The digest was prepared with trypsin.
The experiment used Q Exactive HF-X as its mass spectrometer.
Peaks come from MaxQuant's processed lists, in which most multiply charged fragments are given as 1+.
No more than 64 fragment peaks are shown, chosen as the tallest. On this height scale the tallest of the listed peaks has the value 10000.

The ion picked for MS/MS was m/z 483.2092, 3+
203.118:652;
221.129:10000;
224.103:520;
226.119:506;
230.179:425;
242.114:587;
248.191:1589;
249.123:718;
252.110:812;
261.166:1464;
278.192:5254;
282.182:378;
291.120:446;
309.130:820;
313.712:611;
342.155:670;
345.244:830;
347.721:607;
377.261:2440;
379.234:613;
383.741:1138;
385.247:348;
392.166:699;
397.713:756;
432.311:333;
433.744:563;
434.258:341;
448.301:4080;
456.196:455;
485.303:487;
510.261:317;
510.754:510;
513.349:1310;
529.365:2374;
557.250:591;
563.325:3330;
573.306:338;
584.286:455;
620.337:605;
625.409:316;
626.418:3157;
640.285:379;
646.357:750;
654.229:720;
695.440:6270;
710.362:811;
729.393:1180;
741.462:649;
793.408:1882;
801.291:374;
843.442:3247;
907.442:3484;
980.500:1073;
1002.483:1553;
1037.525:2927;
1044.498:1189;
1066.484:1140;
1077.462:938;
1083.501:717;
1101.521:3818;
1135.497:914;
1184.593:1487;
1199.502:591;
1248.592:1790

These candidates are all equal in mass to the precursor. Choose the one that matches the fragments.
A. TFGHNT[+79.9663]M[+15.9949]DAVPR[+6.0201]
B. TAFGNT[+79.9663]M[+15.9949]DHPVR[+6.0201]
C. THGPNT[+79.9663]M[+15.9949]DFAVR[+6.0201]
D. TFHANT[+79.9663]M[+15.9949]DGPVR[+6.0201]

Choice A (TFGHNT[+79.9663]M[+15.9949]DAVPR[+6.0201]).

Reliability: firm
Annotation:
ion	m/z
a2	221.129
b2	249.123
internal-HN	252.110
y2-NH3	261.166
y2	278.192
internal-GHN	309.130
internal-FGH	342.155
y3	377.261
y4	448.301
internal-FGHN	456.196
b5	557.250
y5	563.325
b6-H3PO4	640.285
y6	710.362
y8-H3PO4	907.442
y9-H3PO4	1044.498
y10-H3PO4	1101.521
y10-CH4SO	1135.497
y10	1199.502
y11-H3PO4	1248.592